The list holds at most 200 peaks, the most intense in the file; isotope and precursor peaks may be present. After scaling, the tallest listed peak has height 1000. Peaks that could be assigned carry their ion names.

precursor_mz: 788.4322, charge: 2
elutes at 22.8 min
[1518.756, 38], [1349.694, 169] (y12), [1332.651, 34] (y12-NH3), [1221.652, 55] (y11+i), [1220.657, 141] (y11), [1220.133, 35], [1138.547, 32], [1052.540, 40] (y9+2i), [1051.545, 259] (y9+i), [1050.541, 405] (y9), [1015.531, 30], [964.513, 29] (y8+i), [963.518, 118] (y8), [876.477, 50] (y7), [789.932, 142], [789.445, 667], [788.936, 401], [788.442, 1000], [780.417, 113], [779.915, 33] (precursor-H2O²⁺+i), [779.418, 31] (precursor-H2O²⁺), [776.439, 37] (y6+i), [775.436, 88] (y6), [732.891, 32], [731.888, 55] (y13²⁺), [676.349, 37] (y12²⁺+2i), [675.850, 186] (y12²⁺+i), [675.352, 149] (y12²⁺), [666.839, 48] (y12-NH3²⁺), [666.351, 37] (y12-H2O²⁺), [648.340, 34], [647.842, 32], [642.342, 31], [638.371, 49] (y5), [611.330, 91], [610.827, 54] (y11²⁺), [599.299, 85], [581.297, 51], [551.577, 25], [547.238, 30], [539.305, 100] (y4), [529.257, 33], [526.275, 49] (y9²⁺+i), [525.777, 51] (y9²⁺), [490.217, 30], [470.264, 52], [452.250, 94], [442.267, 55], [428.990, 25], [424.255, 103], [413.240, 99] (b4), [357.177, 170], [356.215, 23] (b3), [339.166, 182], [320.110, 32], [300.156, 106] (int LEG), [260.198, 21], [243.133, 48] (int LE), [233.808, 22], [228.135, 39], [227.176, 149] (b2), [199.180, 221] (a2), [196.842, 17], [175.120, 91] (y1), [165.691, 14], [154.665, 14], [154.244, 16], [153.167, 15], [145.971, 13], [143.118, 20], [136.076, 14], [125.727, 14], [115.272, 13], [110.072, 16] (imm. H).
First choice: LLEGISSTHVNHLR, firm, 99%
PTMs: none
Calculated mass: 1574.8529 Da
Share of listed intensity explained: 44%
Organism: Homo sapiens
Residues the ladder does not order: N11-L13

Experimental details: The specimen is from Homo sapiens. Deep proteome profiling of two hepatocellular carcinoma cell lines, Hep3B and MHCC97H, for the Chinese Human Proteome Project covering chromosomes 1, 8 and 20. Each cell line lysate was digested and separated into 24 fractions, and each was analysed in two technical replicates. Experimental condition: run type: fraction series; strain: MHCC97H; material: cells; health: hepatocellular carcinoma; method: Q Exactive, data-dependent LC-MS/MS; fraction: fraction 12. Method used for fragmentation: HCD.